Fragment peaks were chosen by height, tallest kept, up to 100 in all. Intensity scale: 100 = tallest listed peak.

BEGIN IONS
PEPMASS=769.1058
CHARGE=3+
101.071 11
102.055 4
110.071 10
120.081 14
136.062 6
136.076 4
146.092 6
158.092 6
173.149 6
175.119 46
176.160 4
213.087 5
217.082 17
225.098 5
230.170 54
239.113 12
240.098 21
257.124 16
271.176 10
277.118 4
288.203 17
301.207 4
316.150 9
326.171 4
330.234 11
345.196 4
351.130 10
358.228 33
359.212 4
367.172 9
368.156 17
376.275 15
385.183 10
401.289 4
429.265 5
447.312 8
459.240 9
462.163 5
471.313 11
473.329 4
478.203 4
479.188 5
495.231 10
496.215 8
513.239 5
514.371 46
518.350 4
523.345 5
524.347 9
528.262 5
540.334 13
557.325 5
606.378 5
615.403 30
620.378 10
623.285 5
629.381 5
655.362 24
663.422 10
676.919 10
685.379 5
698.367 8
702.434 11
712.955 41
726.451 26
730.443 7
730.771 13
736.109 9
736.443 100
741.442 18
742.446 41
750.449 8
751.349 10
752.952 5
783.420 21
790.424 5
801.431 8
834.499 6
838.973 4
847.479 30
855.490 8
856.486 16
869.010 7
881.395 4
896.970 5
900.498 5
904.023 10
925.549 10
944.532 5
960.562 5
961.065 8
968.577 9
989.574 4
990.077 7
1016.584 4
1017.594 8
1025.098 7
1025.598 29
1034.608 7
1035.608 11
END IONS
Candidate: [+229.1629]-QIS[+79.9663]QDVK[+229.1629]LEPDILLR
Confidence: firm
Modifications: a TMT 6/10/11-plex tag on the N-terminus, phosphorylation on S3 and a TMT 6/10/11-plex tag on K7
Calculated mass: 2304.2860 Da
Precursor error: +4.2 ppm
Explained intensity: 50%
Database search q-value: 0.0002
Source protein: AMP deaminase 2 (Ampd2, Q02356)
Species: Rattus norvegicus
Precursor neutral mass: 2304.296 Da
Order not fixed by the main ion series: Q4-D5, P10-D11
Peak annotations:
101.071	immonium Q
102.055	immonium E
158.092	y1-NH3
175.119	y1
213.087	internal PD
230.170	cleaved tag
271.176	y2-NH3
288.203	y2
326.171	internal PDI
330.234	a1
358.228	b1
401.289	y3
471.313	b2
514.371	y4
540.334	b3-H3PO4
620.378	b7-H3PO4^2
663.422	y9^2
676.919	b8-H3PO4^2
712.955	y10^2
726.451	y6
736.443	parent-H3PO4^3
741.442	b9-H3PO4^2
783.420	b5-H3PO4
790.424	b9^2
834.499	y12^2
847.479	b11-H3PO4^2
855.490	y7
869.010	y13-H3PO4^2
881.395	b5
904.023	b12-H3PO4^2
925.549	y14-H3PO4^2
960.562	b13-H3PO4^2
961.065	b13-H3PO4^2 13C
968.577	y8

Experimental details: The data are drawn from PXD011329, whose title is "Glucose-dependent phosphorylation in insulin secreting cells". Sampled organism(s): Rattus norvegicus. Experimental condition: strain: INS-1E; material: cell lysate; medium: Krebs-Ringer bicarbonate HEPES buffer; extract: TiO2 phosphopeptide-enriched; multiplexed conditions: high glucose 16.7 mM and low glucose 2.5 mM at 5, 30 and 60 min. Enzyme: trypsin. The data come from LTQ Orbitrap Elite.